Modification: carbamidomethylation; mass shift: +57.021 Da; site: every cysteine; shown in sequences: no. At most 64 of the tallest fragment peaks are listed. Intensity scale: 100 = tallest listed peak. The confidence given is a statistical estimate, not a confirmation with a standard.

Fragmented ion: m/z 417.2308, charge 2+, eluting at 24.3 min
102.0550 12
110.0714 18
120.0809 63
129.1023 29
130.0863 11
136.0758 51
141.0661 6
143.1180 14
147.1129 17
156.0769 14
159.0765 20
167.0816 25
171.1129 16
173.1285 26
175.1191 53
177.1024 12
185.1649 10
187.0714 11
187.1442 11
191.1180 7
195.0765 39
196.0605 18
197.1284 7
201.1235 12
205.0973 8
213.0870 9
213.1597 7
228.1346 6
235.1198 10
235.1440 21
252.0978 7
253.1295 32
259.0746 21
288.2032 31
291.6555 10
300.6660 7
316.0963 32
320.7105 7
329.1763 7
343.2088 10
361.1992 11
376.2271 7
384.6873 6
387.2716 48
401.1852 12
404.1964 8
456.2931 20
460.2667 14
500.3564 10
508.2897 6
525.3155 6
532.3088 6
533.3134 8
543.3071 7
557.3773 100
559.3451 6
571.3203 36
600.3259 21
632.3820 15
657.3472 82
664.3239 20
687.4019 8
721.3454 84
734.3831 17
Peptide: EM(+15.99)GLVLR (confidence 0.99)
Chemical formula: C35H64N10O11S
Monoisotopic mass: 832.4477 Da
Error: -0.8 ppm
Matched intensity: 25%
Bond coverage: 5 of 6
Neutral mass: 832.447 Da
Residues the ladder does not order: E1-M2
Peak identities: 175.12 (y1), 288.20 (y2), 387.27 (y3), 500.36 (y4), 557.38 (y5), 213.09 (b2-CH4SO), 259.07 (b2-H2O), 316.10 (b3-H2O), 102.06 (a1)
Likely also present: LGGM(+15.99)VWR, charge 2, m/z 417.72; its peaks: 171.11 (b2), 228.13 (b3), 361.20 (y2), 460.27 (y3), 664.32 (y5), 721.35 (y6)

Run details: Digestion: trypsin. The measurements used Orbitrap Exploris 480 as the mass spectrometer and HCD for fragmentation.